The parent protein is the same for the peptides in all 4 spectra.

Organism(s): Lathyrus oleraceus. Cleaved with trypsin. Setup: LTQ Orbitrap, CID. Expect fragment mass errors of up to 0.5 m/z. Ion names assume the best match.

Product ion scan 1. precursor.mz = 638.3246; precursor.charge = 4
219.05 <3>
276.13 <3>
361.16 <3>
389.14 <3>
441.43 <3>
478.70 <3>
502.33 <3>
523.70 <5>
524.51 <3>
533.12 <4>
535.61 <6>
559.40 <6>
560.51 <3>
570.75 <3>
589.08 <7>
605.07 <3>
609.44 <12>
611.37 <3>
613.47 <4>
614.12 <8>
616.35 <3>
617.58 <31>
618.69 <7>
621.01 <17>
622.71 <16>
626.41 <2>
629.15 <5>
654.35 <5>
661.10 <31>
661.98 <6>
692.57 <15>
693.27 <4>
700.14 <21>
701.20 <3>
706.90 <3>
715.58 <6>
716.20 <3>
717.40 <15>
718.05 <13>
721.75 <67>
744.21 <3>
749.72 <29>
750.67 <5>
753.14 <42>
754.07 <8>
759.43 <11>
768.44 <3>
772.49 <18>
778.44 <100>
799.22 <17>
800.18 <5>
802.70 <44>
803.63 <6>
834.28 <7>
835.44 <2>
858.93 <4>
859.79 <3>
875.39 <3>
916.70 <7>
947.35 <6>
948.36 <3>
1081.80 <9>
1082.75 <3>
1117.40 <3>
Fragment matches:
y7	768.44
y12^2	617.58
y13^2 +S	661.10
y14^2 +L	717.40
y15^2 +A	753.14
y16^2 +V	802.70
y17^2 +I	858.93
y18^2 +D	916.70
y20^3 +DQ	692.57
y21^2 +S	1081.80
y21^3	721.75
y22^3 +L	759.43
y23^3 +G	778.44
b2 +AM[Oxidation]	219.05
b3 +G	276.13
b4 +L	389.14
b8	834.28
b9 +I	947.35
b11 +VA	1117.40
b23^3	749.72
b9 isotope	948.36
Best match: AM[Oxidation]GLSDQDIVALSGGHTIGAAHKER
Confidence: very high

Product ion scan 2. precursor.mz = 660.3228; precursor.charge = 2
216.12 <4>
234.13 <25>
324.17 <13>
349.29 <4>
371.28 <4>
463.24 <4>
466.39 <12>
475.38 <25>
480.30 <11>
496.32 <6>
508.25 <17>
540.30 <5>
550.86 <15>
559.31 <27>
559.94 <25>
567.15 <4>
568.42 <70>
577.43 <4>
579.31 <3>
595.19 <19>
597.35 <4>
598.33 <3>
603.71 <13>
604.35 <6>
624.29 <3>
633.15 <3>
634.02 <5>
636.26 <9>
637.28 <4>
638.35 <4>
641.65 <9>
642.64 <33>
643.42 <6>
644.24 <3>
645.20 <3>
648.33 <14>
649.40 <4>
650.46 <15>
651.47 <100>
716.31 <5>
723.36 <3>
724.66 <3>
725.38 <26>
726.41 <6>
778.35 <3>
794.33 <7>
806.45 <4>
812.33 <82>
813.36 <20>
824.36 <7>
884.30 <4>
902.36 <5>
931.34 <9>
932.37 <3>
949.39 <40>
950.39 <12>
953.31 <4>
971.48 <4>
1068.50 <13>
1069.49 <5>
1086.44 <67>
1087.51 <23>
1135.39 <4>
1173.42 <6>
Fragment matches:
y2 +SK	234.13
y4 +FD	496.32
y5 +T	597.35
y7 +AG	725.38
y8 +S	812.33
y9 +H	949.39
y9^2	475.38
y10 +W	1135.39
y10^2	568.42
y11^2 +A	603.71
b3 +LAW	371.28
b4 +H	508.25
b5 +S	595.19
b7 +AG	723.36
b8 +T	824.36
b9 +F	971.48
b10 +D	1086.44
b11 +S	1173.42
y2-H2O	216.12
y5-H2O	579.31
y6-H2O	636.26
y8-H2O	794.33
y9-H2O	931.34
y9-H2O^2	466.39
y10-H2O^2	559.31
b6-H2O	648.33
b8-H2O	806.45
b10-H2O	1068.50
a4	480.30
a6	638.35
p-H2O^2	651.47
b6-H2O isotope	649.40
y7 isotope	726.41
y8 isotope	813.36
y9 isotope	950.39
b10-H2O isotope	1069.49
b10 isotope	1087.51
Best match: LAWHSAGTFDSK
Confidence: very high

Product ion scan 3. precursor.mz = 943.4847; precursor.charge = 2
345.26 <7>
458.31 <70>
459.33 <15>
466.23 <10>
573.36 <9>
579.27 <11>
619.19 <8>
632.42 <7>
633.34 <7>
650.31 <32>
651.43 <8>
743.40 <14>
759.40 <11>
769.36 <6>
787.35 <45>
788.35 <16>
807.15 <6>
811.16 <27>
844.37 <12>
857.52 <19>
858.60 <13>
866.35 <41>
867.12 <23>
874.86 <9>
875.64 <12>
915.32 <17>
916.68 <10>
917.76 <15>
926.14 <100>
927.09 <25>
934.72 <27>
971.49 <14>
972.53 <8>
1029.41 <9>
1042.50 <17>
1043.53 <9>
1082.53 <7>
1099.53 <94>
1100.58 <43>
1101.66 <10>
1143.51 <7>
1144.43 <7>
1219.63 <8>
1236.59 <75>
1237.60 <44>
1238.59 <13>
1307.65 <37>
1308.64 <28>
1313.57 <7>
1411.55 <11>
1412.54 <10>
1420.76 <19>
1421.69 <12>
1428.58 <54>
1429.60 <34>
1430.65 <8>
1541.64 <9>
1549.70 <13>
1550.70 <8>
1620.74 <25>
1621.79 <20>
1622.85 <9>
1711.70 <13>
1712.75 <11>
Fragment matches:
y3 +AVR	345.26
y4 +I	458.31
y5 +D	573.36
y7 +GL	743.40
y8 +N	857.52
y9 +N	971.49
y10 +A	1042.50
y11 +G	1099.53
y12 +H	1236.59
y13 +A	1307.65
y14 +L	1420.76
y15 +E	1549.70
y16 +A	1620.74
y16^2	811.16
y17^2 +Q	874.86
b4	466.23
b5 +L	579.27
b6 +A	650.31
b7 +H	787.35
b8 +G	844.37
b9 +A	915.32
b10 +N	1029.41
b11 +N	1143.51
b13 +GL	1313.57
b14 +D	1428.58
b15 +I	1541.64
b16^2 +A	807.15
b17 +V	1711.70
y11-NH3	1082.53
y12-NH3	1219.63
b6-H2O	632.42
b6-NH3	633.34
b7-H2O	769.36
b14-NH3	1411.55
a7	759.40
p-H2O^2	934.72
y4 isotope	459.33
b6 isotope	651.43
b7 isotope	788.35
y8 isotope	858.60
y9 isotope	972.53
y10 isotope	1043.53
y11 isotope	1100.58
b11 isotope	1144.43
y12 isotope	1237.60
y13 isotope	1308.64
b14-NH3 isotope	1412.54
y14 isotope	1421.69
b14 isotope	1429.60
y15 isotope	1550.70
y16 isotope	1621.79
b17 isotope	1712.75
Best match: HQAELAHGANNGLDIAVR
Confidence: very high

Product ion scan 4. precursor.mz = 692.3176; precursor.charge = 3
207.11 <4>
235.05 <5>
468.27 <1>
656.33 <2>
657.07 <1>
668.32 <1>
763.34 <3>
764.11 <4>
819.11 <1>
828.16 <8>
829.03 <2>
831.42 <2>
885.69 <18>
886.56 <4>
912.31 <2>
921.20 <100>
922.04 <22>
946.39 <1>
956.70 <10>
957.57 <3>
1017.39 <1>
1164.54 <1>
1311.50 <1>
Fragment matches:
y4	468.27
y6 +AE	668.32
y7 +Y	831.42
y8 +D	946.39
y9 +A	1017.39
y10 +F	1164.54
y11 +F	1311.50
y13^2 +DV	763.34
y14^2 +E	828.16
y15^2 +D	885.69
y16^2 +A	921.20
y17^2 +A	956.70
b2 +YA	235.05
b7	764.11
a2	207.11
Best match: YAADEDVFFADYAEAHLK
Confidence: very high

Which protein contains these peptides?
L-ascorbate peroxidase, cytosolic (APX1, P48534, Pisum sativum).

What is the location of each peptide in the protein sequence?
LAWHSAGTFDSK (39-50), HQAELAHGANNGLDIAVR (62-79), AMGLSDQDIVALSGGHTIGAAHKER (148-172), YAADEDVFFADYAEAHLK (224-241).

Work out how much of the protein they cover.
Of the 250 residues in the protein, the peptides cover 73, or 29%.